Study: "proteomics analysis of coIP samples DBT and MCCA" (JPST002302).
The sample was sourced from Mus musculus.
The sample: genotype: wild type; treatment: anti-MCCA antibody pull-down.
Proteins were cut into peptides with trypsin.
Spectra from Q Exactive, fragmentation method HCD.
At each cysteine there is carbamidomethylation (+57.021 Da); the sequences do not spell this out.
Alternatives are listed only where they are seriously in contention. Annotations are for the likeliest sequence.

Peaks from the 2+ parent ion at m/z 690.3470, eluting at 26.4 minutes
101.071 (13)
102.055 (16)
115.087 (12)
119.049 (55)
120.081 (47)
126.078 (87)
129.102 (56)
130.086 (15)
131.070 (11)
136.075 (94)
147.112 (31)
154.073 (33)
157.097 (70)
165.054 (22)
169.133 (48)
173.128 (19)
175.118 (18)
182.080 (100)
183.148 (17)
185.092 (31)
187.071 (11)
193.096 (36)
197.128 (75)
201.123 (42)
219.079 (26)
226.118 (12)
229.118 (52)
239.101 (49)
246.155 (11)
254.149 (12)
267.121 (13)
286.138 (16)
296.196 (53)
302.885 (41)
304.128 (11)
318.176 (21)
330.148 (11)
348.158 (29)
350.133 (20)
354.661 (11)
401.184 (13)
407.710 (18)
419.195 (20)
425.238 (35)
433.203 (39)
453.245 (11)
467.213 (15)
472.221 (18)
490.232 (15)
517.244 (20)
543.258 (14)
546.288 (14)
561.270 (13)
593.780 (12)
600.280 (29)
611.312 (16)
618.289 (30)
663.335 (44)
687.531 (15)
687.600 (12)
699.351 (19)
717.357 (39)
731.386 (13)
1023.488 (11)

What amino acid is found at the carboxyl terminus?
Y, tyrosine.

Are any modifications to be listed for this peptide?
Yes, record oxidation on M3.

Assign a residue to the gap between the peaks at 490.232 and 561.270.
gap=71.038; residue=alanine (A); residue mass=71.037

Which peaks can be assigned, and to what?
y1+ = 182.08, y2+ = 239.10, y4+ = 467.21, y6+ = 663.34, b2+ = 201.12, b3+ = 348.16, b4+ = 419.20, b5+ = 490.23, b6+ = 561.27, b7+ = 618.29, b8+ = 717.36, y3-H2O+ = 350.13, b3-H2O+ = 330.15, b4-H2O+ = 401.18, b5-H2O+ = 472.22, b6-H2O+ = 543.26, b7-H2O+ = 600.28, b8-H2O+ = 699.35, a2+ = 173.13, GVP internal = 254.15, VEG internal = 286.14, VPV internal = 296.20, PVVE internal = 425.24, immonium E = 102.06, immonium Y = 136.08

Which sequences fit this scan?
SIM(+15.99)AAAGVPVVEGY - 99%